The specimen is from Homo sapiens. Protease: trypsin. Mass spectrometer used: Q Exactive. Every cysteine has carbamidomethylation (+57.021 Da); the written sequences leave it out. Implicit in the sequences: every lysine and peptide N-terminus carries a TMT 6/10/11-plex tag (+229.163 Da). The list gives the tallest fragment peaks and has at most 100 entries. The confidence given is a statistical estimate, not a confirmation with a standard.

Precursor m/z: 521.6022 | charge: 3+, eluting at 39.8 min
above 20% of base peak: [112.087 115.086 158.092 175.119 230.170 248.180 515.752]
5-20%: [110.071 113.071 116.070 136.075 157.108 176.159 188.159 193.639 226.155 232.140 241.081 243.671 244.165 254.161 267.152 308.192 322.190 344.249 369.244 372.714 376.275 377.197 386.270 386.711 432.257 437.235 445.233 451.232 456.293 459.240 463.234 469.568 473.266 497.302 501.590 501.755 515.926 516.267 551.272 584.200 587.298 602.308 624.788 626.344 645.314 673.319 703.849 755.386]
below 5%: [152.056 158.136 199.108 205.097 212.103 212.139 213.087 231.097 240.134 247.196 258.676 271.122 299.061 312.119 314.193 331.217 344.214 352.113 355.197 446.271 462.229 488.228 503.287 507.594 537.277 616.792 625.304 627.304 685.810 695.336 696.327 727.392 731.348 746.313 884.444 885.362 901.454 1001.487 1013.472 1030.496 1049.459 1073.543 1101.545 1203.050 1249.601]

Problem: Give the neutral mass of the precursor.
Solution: Multiplying (m/z − 1.00728) by 3 gives a neutral mass of 1561.785 Da.

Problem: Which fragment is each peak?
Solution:
mz,ion
175.119,y1
331.217,y2
267.152,y4^2+
1049.459,y8
386.270,b1
193.639,b1^2+
322.190,b3^2+
386.711,b4^2+
901.454,b5
451.232,b5^2+
1030.496,b6
515.752,b6^2+
1101.545,b7
551.272,b7^2+
616.792,b8^2+
157.108,y1-H2O
158.092,y1-NH3
314.193,y2-NH3
445.233,y3-NH3
516.267,y4-NH3
645.314,y5-NH3
497.302,b2-NH3
626.344,b3-NH3
755.386,b4-NH3
1013.472,b6-NH3
1073.543,a7
515.926,precursor-NH3^3+
488.228,internal-EAMR
112.087,imm R-NH3
230.170,cleaved tag

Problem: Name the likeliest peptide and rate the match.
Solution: RQEEEEAMRR
Chance of being right: 0.99
Close rivals: none

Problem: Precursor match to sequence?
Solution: Taking 521.6017 as the calculated m/z, the error equals +0.9 ppm.